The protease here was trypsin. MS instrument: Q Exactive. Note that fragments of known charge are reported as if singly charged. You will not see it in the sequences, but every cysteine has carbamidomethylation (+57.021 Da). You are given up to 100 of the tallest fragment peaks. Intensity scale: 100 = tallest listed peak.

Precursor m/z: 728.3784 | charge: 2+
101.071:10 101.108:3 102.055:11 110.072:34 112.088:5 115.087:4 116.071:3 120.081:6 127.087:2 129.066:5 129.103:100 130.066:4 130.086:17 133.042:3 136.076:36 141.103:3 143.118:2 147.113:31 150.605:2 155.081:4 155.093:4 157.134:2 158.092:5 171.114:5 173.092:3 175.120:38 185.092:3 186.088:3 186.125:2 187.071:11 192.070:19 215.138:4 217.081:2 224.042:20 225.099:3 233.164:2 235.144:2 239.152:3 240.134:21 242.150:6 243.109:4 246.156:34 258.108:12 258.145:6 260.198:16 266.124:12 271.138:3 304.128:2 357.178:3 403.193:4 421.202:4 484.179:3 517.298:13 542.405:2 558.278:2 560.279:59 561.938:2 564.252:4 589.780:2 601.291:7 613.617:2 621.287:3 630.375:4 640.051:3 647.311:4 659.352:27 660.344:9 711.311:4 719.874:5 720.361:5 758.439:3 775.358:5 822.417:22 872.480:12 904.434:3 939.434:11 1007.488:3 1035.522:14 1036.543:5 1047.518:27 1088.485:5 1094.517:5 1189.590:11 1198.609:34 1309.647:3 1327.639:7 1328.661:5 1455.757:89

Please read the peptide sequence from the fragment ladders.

The 2+ precursor ion, m/z 728.3784, has neutral mass 1454.742 Da.

y ladder, read from the C-terminal end, beginning with water plus a proton (19.018):
y1 147.113: +128.095 = K
y2 260.198: +113.085 = L/I
y4 517.298: +257.100 = possibly A + W, or C(+57.02) + P, or E + Q (order not shown)
y5 630.375: +113.077 = L/I
y6 758.439: +128.064 = Q
y7 872.480: +114.041 = N
y9 1198.609: +326.129 = tentatively Y + Y
y10 1327.639: +129.030 = tentatively E
Intact peptide (MH+) less the final y ion: 128.11 = K

Starting from a proton (1.007), the b series reads from the N-terminus:
b2 258.145: +257.138 = possibly E + K, or R + T (order not shown)
b3 421.202: +163.057 = Y
b(n) 1309.647: +888.445 = a stretch of undetermined residues
Step from the last b ion to MH+ less water: 128.09 = K

b 421.202 plus y 872.480 differs from the neutral mass plus two protons by 163.07 = Y

Reading, N- to C-terminus: K[129.030]YYNQL[257.100]LK (unresolved stretches are given as masses). Any L could be I.

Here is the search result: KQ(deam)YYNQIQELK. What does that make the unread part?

Gap 129.030 -> Q(deam) (129.043)
Gap 257.100 -> QE (257.101)
Its calculated mass is 1454.741 Da, and the precursor gives 1454.742.

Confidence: 99%
What each peak is: immonium Q at 101.071 | a1 at 101.108 | immonium E at 102.055 | y1-H2O at 129.103 | y1-NH3 at 130.086 | immonium Y at 136.076 | y1 at 147.113 | b2-H2O at 240.134 | b2 at 258.145 | y2 at 260.198 | b3-H2O at 403.193 | b3 at 421.202 | y4 at 517.298 | b9-H2O(2+) at 589.780 | y5 at 630.375 | precursor-NH3(2+) at 719.874 | y6 at 758.439 | y7 at 872.480 | y9 at 1198.609 | b10 at 1309.647 | y10 at 1327.639